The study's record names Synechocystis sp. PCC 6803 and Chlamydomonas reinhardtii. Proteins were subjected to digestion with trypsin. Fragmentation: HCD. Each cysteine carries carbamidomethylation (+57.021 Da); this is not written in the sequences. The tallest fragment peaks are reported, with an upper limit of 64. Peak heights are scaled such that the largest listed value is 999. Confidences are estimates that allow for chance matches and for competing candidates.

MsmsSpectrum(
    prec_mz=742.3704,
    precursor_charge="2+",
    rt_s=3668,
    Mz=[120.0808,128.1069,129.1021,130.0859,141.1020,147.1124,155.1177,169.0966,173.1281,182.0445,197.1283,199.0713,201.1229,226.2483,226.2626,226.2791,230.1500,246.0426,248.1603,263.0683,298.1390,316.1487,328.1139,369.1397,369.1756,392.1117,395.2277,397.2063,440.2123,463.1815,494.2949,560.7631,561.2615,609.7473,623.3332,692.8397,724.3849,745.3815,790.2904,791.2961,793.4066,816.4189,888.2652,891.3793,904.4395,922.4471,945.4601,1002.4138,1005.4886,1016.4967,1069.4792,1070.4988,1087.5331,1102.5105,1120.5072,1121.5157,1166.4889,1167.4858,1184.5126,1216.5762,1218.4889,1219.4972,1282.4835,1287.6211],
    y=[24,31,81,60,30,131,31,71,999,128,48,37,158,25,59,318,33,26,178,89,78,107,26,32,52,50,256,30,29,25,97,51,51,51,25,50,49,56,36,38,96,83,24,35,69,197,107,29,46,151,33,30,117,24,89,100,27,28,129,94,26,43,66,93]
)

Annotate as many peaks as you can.
745.38 y7, 816.42 y8, 945.46 y9, 1016.50 y10, 1087.53 y11, 1216.58 y12, 1287.62 y13, 692.84 y14^2, 197.13 b2, 397.21 b4, 1070.50 y11-NH3

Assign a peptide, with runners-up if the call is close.
VPAEAAEAGEEALAR (99%)

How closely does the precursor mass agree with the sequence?
Theoretical m/z 742.3730; mass error -3.5 ppm.

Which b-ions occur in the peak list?
b2 and b4.

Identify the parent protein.
Ribosome biogenesis protein BOP1 homolog (CHLRE_10g417950v5, A0A2K3D8Y8, Chlamydomonas reinhardtii), residues 535 to 549.

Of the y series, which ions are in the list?
y7, y8, y9, y10, y11, y12, y13 and y14.